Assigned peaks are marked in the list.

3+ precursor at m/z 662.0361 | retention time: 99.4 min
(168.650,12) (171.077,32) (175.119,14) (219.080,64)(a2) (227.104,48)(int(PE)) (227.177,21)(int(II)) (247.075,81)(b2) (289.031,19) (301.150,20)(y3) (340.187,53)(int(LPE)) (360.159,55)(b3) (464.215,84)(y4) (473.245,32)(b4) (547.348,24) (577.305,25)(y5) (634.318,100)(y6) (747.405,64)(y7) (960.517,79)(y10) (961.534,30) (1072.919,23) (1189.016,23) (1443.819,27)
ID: DMIILPELVGGVIGIYN(-nh3)GK
Confidence: likely
Measured neutral mass: 1983.086 Da

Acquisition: Digestion enzyme: trypsin. MS/MS fragmentation: HCD.